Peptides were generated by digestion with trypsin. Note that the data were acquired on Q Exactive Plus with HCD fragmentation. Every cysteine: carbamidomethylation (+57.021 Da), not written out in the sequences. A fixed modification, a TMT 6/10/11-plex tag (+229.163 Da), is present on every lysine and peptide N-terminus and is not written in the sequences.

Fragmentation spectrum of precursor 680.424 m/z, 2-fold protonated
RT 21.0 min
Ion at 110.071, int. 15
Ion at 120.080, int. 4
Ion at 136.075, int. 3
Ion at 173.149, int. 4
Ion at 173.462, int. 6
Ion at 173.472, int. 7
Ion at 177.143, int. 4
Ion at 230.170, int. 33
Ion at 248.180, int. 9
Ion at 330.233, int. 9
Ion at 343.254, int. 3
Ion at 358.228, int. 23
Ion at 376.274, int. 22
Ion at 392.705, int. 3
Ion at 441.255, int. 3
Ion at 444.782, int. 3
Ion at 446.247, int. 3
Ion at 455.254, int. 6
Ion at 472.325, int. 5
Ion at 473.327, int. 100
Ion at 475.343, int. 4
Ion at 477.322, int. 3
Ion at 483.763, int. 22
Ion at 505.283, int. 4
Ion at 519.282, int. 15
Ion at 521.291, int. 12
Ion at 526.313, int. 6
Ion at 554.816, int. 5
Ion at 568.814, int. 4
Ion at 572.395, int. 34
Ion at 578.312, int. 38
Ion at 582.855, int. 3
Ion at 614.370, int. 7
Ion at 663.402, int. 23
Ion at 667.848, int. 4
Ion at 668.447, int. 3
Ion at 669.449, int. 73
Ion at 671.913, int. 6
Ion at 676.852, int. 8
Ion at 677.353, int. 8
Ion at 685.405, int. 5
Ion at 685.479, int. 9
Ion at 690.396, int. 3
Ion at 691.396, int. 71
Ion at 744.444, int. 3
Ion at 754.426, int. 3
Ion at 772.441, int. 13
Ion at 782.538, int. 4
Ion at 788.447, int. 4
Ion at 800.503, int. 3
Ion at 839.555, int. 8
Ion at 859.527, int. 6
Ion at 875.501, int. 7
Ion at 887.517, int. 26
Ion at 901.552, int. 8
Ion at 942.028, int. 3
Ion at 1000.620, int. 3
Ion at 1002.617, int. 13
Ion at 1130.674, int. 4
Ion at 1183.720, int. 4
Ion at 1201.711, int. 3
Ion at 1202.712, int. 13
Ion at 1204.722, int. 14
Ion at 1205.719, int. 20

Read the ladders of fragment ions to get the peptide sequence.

The 2+ precursor at m/z 680.424 corresponds to a neutral mass of 1358.833 Da.

Reading from the C-terminal end, the y series starts at water plus a proton (19.018):
y1 376.274: +357.256 = K(+229.16)
y2 473.327: +97.053 = P
y3 572.395: +99.068 = V
y4 669.449: +97.054 = P
y5 782.538: +113.089 = L/I
y6 839.555: +57.017 = G
y7 1002.617: +163.062 = Y
Step from the last y ion to MH+: 357.22 = Q with the terminal +229.16

b ions: N-terminus first, starting mass one proton (1.007):
b1 358.228: +357.221 = Q with the terminal +229.16
b2 521.291: +163.063 = Y
b3 578.312: +57.021 = G
b4 691.396: +113.084 = L/I
b5 788.447: +97.051 = P
b6 887.517: +99.070 = V
MH+ less water exceeds the last b ion by 454.31, corresponding to a gap that could be K(+229.16) + P

This spectrum was matched to QYGIPVPK, which has a computed mass of 1358.833 Da. The masses do not tell L from I, so that choice is not read from the ladders.

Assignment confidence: 99%
Fragment matches:
- y1 +K, 376.274
- y2 +P, 473.327
- y3 +V, 572.395
- y4 +P, 669.449
- y5 +I, 782.538
- y6 +G, 839.555
- y7 +Y, 1002.617
- b1 +Q, 358.228
- b2 +Y, 521.291
- b3 +G, 578.312
- b4 +I, 691.396
- b5 +P, 788.447
- b6 +V, 887.517
- a1, 330.233
- a4, 663.402
- a6, 859.527
- precursor-NH3++, 671.913
- Imm-Y, 136.075
- whole tag, 230.170